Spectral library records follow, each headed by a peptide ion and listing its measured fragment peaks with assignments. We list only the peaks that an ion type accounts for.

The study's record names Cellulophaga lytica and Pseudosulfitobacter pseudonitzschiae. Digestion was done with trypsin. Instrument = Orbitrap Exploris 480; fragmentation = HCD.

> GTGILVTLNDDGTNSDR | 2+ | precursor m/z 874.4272
143.118 [0.059] int(GI-CO)
171.113 [0.022] int(GI)
175.119 [0.085] y1+
185.164 [0.027] int(LV-CO)
198.088 [0.074] b3-H2O+
213.160 [0.022] int(LV)
216.098 [0.030] b3+
227.175 [0.020] int(IL)
272.161 [0.033] int(TGI)
284.198 [0.053] int(GIL)
301.187 [0.206] a4+
311.172 [0.038] b4-H2O+
314.209 [0.022] int(LVT)
329.182 [0.203] b4+
377.176 [0.022] y3+
414.272 [0.167] a5+
424.256 [0.097] b5-H2O+
428.252 [0.067] int(VTLN)
442.267 [0.157] b5+
491.217 [0.023] y4+
513.340 [0.122] a6+
523.325 [0.103] b6-H2O+
541.334 [0.074] b6+
624.372 [0.062] b7-H2O+
642.383 [0.041] b7+
649.291 [0.183] y6+
737.461 [0.037] b8-H2O+
764.317 [0.117] y7+
865.430 [0.035] p-H2O++
865.914 [0.024] p-NH3++
879.346 [0.122] y8+
993.388 [0.424] y9+
1089.451 [0.021] y10-NH3+
1106.472 [0.333] y10+
1189.509 [0.036] y11-H2O+
1190.491 [0.061] y11-NH3+
1207.520 [1.000] y11+
1288.581 [0.030] y12-H2O+
1289.568 [0.034] y12-NH3+
1306.588 [0.512] y12+
1402.636 [0.022] y13-NH3+
1419.675 [0.290] y13+
Chance of being right: 99%

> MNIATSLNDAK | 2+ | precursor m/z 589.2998
104.053 [0.390] imm(M)
129.102 [0.044] y1-H2O+
130.086 [0.015] y1-NH3+
147.113 [0.045] y1+
157.134 [0.025] int(IA-CO)
185.130 [0.021] int(IA)
200.140 [0.111] y2-H2O+
201.123 [0.014] y2-NH3+
218.096 [0.070] a2+
218.151 [0.093] y2+
228.135 [0.056] int(NI)
229.064 [0.123] b2-NH3+
246.091 [1.000] b2+
299.173 [0.035] int(NIA)
301.116 [0.018] int(NDA)
315.164 [0.024] y3-H2O+
331.180 [0.029] a3+
333.177 [0.074] y3+
342.150 [0.034] b3-NH3+
343.161 [0.016] int(LND)
359.175 [0.225] b3+
401.211 [0.023] y8-H2O++
413.185 [0.023] b4-NH3+
430.197 [0.073] y4-NH3+
447.220 [0.124] y4+
457.752 [0.024] y9-H2O++
543.277 [0.015] y5-NH3+
560.306 [0.089] y5+
580.788 [0.024] p-NH3++
629.322 [0.015] y6-H2O+
647.337 [0.263] y6+
730.373 [0.030] y7-H2O+
748.384 [0.686] y7+
801.411 [0.097] y8-H2O+
802.396 [0.052] y8-NH3+
819.421 [0.891] y8+
932.506 [0.368] y9+
1029.528 [0.022] y10-NH3+
1046.554 [0.117] y10+
Chance of being right: 99%